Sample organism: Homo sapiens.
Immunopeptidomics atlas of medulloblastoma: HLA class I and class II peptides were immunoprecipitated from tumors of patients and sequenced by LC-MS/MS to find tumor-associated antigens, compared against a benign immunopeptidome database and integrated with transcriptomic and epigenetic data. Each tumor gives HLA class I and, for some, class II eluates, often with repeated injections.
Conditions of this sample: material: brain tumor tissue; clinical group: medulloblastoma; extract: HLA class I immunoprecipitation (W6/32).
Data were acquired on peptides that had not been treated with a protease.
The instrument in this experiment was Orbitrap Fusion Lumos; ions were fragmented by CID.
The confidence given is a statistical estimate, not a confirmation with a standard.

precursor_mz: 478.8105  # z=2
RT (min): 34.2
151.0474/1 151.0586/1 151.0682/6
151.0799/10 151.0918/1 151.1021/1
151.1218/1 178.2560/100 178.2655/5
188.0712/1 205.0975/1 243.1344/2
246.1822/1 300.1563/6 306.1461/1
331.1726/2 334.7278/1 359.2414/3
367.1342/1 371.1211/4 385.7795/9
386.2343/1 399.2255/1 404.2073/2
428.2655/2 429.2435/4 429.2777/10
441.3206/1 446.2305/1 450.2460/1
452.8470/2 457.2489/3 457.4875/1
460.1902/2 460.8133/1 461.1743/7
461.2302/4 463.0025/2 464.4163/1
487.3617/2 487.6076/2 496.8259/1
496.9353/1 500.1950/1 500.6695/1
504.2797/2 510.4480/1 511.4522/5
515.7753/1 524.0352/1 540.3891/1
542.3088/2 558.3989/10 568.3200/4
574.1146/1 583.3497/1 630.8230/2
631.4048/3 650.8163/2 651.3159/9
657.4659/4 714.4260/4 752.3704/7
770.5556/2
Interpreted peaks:
- 246.1822: y2 +KV
- 487.3617: y4 +LK
- 558.3989: y5 +A
- 657.4659: y6 +V
- 770.5556: y7 +L
- 385.7795: y7^2+
- 300.1563: b3 +GEL
- 399.2255: b4 +V
- 583.3497: b6 +AL
Candidates:
  GELVALKKV (35%)
  GEIVALKKV (35%)
  GELVAIKKV (20%)